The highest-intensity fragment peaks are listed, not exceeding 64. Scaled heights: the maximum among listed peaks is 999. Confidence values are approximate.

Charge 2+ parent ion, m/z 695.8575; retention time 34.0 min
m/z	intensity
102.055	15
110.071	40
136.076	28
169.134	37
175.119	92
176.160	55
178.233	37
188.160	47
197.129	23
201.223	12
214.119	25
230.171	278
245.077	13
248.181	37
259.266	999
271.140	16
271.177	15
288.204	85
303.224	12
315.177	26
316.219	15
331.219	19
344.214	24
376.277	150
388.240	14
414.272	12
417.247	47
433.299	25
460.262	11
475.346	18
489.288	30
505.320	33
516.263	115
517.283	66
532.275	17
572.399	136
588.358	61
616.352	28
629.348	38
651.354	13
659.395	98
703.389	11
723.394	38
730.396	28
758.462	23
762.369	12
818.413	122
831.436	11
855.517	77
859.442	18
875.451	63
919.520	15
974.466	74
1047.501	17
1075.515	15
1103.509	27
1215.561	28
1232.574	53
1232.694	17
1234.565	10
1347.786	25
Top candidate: [TMT6plex]-NGDITEDELR
ID confidence: very likely, 90%
Next best: none
Elemental formula: C54[13C]4H96N15[15N]O23 | Precursor mass error: +4.7 ppm | Bonds covered: 8 of 9 | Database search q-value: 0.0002 | Source protein: Ribosome-recycling factor (frr, P81101) | Residues: 145-154 | Species: Bacillus subtilis | Residues the ladder does not order: G2-D3
Assigned peaks: 175.119: y1, 288.204: y2, 417.247: y3, 532.275: y4, 762.369: y6, 875.451: y7, 1047.501: y9, 344.214: b1, 516.263: b3, 629.348: b4, 730.396: b5, 859.442: b6, 974.466: b7, 1103.509: b8, 271.177: y2-NH3, 316.219: a1, 1075.515: a8, 102.055: E immonium, 230.171: tag ion
Further peaks fit a co-eluting peptide: [TMT6plex]-TGEVSDPVK[TMT6plex]/2 at m/z 695.40, with 376.277: y1, 388.240: b2, 475.346: y2, 517.283: b3, 572.399: y3, 616.352: b4, 703.389: b5, 818.413: b6

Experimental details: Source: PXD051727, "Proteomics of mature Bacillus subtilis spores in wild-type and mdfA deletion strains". The sample material stems from Bacillus subtilis PY79. Recorded for this sample: strain: PY79; material: mature spores; extract: high pH reversed-phase peptide fraction; fraction: 1. Proteolytic enzyme: trypsin. Note that the instrument was Orbitrap Fusion.